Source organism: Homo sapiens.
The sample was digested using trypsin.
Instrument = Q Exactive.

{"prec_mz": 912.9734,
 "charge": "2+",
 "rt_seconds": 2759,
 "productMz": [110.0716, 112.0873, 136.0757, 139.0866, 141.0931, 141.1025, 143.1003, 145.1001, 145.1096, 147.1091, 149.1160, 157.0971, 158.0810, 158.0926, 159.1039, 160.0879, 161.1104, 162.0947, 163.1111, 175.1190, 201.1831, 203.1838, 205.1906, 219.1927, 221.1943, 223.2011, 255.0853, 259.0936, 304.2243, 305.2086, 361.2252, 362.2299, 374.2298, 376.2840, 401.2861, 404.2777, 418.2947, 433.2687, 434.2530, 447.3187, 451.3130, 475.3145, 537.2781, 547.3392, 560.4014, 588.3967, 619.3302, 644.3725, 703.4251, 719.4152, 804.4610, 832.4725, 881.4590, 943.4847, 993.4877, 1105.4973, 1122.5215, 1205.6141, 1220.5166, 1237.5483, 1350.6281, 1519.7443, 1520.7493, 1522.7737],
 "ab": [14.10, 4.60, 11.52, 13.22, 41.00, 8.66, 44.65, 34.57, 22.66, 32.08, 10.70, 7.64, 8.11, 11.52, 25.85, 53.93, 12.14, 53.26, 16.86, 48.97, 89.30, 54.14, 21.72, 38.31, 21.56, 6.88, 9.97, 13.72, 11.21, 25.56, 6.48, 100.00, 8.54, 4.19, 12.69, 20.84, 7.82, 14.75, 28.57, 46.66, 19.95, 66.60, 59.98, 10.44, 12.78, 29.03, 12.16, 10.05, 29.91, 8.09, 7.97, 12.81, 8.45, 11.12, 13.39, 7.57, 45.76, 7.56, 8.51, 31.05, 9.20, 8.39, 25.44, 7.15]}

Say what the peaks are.
y1 175.12
y4 537.28
y8 993.49
y9 1122.52
y10 1237.55
y11 1350.63
b1 362.23
b2 475.31
b3 588.40
b4 703.43
b5 832.47
y1-NH3 158.09
y9-NH3 1105.50
y10-NH3 1220.52
b11-NH3 1519.74
a2 447.32
a3 560.40
immonium R-NH3 112.09

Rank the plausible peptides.
[iTRAQ8plex]-GLIDEVNQDFTNR
Estimated confidence: 99%
Competing matches: -
Likely co-fragmented peptide: [iTRAQ8plex]-QADYVPSDQDLLR, charge 2, m/z 912.47; its peaks: y3 401.29, y5 644.37, y8 943.48, y10 1205.61